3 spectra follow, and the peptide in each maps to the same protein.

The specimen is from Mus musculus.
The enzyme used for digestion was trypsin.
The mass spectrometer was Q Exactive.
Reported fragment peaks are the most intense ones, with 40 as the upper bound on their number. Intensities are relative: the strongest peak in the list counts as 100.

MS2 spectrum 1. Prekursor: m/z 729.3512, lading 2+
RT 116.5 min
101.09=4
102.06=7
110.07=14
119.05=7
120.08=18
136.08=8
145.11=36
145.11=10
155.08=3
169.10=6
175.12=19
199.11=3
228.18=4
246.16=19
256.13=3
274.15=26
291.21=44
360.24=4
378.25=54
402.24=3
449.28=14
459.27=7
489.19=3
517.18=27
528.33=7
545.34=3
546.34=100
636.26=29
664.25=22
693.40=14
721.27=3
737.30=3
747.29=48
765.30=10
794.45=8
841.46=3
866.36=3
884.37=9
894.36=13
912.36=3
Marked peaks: y1 291.21, y2 378.25, y3 449.28, y4 546.34, y5 693.40, y6 794.45, b1 274.15, b2 517.18, b3 664.25, b4 765.30, b5 912.36, y2-H2O 360.24, y4-H2O 528.33, b4-H2O 747.29, b5-H2O 894.36, a1 246.16, a2 489.19, a3 636.26, a4 737.30, a5 884.37, PA internal 169.10, PAS internal 256.13, imm. E 102.06, imm. F 120.08, imm. Y 136.08, tag ion 145.11
Leading candidate: [+144.1021]-EY[+79.9663]FTFPASK[+144.1021] (0.99)

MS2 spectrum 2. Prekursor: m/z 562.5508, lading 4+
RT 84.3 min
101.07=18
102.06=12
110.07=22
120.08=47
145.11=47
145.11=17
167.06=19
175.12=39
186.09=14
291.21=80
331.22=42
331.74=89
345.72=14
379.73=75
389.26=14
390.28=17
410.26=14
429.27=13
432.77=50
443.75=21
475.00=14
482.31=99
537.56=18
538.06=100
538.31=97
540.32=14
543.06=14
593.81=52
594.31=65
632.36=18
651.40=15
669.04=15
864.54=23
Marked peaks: y1 291.21, y2 390.28, y3²⁺ 331.74, y4²⁺ 389.26, y5 864.54, y5²⁺ 432.77, y6²⁺ 482.31, y9²⁺ 632.36, b2 429.27, b5-H3PO4²⁺ 379.73, b6-H3PO4²⁺ 443.75, b9-H3PO4²⁺ 593.81, p-H3PO4⁴⁺ 538.06, QG internal 186.09, imm. Q 101.07, imm. F 120.08, tag ion 145.11, p-H3PO4⁴⁺ isotope 538.31, b9-H3PO4²⁺ isotope 594.31
Leading candidate: [+144.1021]-QRLFS[+79.9663]QGQDVSDK[+144.1021]VK[+144.1021] (0.99)

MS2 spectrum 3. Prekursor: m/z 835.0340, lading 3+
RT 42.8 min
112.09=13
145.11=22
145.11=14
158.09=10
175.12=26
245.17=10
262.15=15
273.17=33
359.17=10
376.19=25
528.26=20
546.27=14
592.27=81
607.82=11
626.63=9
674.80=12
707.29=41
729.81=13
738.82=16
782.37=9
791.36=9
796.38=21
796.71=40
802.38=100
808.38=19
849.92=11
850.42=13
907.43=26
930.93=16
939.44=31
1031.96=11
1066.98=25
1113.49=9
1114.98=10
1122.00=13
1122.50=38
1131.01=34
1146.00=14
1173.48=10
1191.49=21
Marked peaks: y1 175.12, y2 262.15, y3 376.19, y5 592.27, y6 707.29, y11 1191.49, y13²⁺ 738.82, y15²⁺ 939.44, b1 273.17, y1-NH3 158.09, y3-NH3 359.17, y11-H2O 1173.48, y13-H2O²⁺ 729.81, y15-NH3²⁺ 930.93, y18-H3PO4²⁺ 1066.98, b4-H3PO4 528.26, b8-H3PO4²⁺ 607.82, b13-H3PO4²⁺ 849.92, b14-H3PO4²⁺ 907.43, a1 245.17, p-H3PO4³⁺ 802.38, imm. R-NH3 112.09, tag ion 145.11, b13-H3PO4²⁺ isotope 850.42
Leading candidate: [+144.1021]-QAS[+79.9663]DK[+144.1021]EERPSQGDDSENSR (0.99)

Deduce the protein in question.
Afadin (Afdn, Q9QZQ1).